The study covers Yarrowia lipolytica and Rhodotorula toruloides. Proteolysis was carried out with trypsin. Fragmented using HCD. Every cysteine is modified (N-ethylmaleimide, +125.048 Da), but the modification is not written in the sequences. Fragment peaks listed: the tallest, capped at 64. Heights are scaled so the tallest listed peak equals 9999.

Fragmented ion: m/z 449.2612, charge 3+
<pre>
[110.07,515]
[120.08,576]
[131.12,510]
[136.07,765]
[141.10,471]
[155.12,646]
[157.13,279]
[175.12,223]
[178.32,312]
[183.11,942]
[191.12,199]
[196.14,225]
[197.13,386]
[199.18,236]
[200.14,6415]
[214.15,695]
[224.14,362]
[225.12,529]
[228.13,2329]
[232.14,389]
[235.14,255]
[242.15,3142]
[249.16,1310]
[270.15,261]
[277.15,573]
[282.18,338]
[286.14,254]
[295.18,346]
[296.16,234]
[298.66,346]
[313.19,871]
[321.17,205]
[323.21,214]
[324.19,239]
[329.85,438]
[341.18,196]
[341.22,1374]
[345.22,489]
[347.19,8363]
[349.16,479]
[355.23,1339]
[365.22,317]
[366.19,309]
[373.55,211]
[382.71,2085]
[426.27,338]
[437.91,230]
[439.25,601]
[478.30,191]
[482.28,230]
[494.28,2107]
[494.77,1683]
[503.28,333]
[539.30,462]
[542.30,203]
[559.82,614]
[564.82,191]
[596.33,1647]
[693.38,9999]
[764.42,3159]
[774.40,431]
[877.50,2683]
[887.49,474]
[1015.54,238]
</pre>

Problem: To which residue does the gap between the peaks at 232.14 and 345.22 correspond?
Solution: The match is leucine or isoleucine (L/I): gap 113.08, residue mass 113.08.

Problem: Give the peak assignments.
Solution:
| m/z | ion |
|---|---|
| 175.12 | y1 |
| 232.14 | y2 |
| 345.22 | y3 |
| 482.28 | y4 |
| 539.30 | y5 |
| 270.15 | y5++ |
| 596.33 | y6 |
| 298.66 | y6++ |
| 693.38 | y7 |
| 347.19 | y7++ |
| 764.42 | y8 |
| 382.71 | y8++ |
| 877.50 | y9 |
| 439.25 | y9++ |
| 503.28 | y10++ |
| 559.82 | y11++ |
| 373.55 | y11+++ |
| 228.13 | b2 |
| 341.22 | b3 |
| 494.77 | y10-NH3++ |
| 323.21 | b3-H2O |
| 324.19 | b3-NH3 |
| 200.14 | a2 |
| 214.15 | int LQ-CO |
| 242.15 | int LQ |
| 282.18 | int LAP |
| 313.19 | int QLA |
| 349.16 | int PGGH |
| 355.23 | int LLQ |
| 426.27 | int LQLA |
| 110.07 | immonium H |

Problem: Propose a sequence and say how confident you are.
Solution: NLLQLAPGGHLGR (99%)